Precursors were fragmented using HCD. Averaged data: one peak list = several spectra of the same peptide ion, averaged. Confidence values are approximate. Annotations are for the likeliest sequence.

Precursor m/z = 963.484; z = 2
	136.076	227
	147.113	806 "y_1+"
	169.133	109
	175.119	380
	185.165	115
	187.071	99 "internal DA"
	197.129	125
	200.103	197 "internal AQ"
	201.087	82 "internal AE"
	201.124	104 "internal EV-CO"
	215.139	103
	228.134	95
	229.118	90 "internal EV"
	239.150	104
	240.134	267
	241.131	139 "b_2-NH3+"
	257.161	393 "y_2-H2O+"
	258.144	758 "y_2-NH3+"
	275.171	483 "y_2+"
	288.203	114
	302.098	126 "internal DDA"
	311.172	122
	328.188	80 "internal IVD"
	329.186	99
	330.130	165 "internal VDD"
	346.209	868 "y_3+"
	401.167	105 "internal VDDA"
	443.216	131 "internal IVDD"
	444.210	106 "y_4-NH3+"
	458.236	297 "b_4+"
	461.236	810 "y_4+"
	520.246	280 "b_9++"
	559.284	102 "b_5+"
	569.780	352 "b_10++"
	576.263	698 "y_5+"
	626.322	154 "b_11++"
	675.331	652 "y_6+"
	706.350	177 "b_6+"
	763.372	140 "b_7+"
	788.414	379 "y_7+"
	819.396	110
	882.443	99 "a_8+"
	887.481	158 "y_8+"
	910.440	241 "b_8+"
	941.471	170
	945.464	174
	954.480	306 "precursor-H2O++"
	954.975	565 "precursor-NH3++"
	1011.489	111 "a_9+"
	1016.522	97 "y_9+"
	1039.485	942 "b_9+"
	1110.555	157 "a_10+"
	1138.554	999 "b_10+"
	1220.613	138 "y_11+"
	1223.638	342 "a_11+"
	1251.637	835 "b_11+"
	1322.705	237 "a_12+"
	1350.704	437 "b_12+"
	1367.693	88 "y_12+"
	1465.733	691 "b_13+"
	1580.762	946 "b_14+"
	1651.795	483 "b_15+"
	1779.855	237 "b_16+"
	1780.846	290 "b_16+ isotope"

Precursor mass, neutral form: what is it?
Taking the proton mass 1.00728 off the m/z and then multiplying by 2 gives 1924.953 Da.

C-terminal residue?
K, lysine.

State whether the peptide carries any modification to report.
No reportable modification.

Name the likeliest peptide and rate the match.
1. TRAETFGFEVIVDDAQK | 99%

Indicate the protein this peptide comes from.
Glycine dehydrogenase (decarboxylating) (gcvP, P33195), residues 189 to 205.